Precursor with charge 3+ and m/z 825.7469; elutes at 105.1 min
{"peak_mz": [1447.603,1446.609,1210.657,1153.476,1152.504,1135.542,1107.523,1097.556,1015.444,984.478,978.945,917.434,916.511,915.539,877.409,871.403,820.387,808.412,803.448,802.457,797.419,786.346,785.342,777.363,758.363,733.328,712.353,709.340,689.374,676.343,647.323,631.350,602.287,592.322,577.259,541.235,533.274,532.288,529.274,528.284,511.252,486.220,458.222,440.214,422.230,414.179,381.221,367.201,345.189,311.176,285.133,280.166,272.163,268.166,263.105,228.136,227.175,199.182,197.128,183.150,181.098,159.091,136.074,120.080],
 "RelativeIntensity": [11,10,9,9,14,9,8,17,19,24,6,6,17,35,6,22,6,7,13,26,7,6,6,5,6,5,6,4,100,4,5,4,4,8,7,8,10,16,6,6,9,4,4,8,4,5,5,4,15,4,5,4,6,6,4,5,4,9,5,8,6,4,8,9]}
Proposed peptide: YQQLNETM[Oxidation]GALLLLNNDFAYK (0.99)
PTMs: oxidation on M8
Molecular formula: C111H171N27O35S
Calculated monoisotopic mass: 2474.2152 Da
Precursor neutral mass: 2474.219 Da
Stretches of unproven order: Y1-L4, E6-T7, M8-A10, N15-D17, A19-K21
Interpreted peaks: 381.22 (y3), 528.28 (y4), 871.40 (y7), 984.48 (y8), 1097.56 (y9), 1210.66 (y10), 533.27 (b4), 647.32 (b5), 877.41 (b7), 1152.50 (b10), 511.25 (y4-NH3), 689.37 (y12-NH3^2), 120.08 (imm(F)), 136.07 (imm(Y))

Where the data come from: Sample conditions: organism: Saccharomyces cerevisiae. Protein cleavage by trypsin. Fragmentation type: HCD.